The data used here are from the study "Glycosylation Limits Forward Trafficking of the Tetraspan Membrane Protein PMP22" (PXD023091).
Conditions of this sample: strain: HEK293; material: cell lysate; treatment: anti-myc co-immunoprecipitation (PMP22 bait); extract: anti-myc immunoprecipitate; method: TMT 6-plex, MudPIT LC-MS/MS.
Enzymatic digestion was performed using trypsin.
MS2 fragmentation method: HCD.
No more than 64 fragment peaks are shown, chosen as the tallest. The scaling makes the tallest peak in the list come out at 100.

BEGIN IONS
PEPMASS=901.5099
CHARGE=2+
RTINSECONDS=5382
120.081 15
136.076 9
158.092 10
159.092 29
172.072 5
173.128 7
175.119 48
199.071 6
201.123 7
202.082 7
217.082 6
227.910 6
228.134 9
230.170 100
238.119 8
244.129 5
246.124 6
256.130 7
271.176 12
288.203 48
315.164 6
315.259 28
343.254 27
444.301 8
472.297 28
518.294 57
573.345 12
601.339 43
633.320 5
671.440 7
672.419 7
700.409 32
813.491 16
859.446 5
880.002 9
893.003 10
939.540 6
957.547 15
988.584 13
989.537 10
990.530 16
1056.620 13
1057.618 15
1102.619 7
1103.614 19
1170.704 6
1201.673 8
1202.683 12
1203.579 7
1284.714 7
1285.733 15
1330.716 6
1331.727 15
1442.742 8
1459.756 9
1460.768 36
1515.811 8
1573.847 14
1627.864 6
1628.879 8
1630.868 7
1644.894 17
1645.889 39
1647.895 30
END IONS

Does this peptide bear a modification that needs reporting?
Yes, list a TMT 6/10/11-plex tag on the N-terminus.

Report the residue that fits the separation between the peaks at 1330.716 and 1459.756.
The residue matching the gap of 129.040 is glutamate (E), residue mass 129.043.

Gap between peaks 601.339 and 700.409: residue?
Gap of 99.070 observed, consistent with residue mass 99.068 for valine (V).

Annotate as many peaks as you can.
y1 +R: 175.119
y2 +L: 288.203
y4 +TE: 518.294
y5 +D: 633.320
y10: 1102.619
y11 +V: 1201.673
y12 +E: 1330.716
y13 +E: 1459.756
b1 +(tmt)-I: 343.254
b2 +E: 472.297
b3 +E: 601.339
b4 +V: 700.409
b5 +L: 813.491
b7 +SG: 957.547
b8 +V: 1056.620
b10 +LD: 1284.714
y1-NH3: 158.092
y2-NH3: 271.176
y13-NH3: 1442.742
b7-H2O: 939.540
a1: 315.259
a2: 444.301
a3: 573.345
precursor-NH3^2+: 893.003
int. LS-CO: 173.128
int. DT-H2O: 199.071
int. LS: 201.123
int. DT: 217.082
int. SGV: 244.129
whole tag: 230.170
b8 isotope: 1057.618

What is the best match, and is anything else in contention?
(tmt)-IEEVLSGVLDTELR 99%

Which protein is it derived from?
Protein SON (SON, P18583), residues 65 to 78.

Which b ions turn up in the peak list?
b1, b2, b3, b4, b5, b7, b8 and b10.

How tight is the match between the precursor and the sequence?
That is an error of +0.9 ppm, since the calculated m/z is 901.5091.

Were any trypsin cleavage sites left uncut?
Count: 0.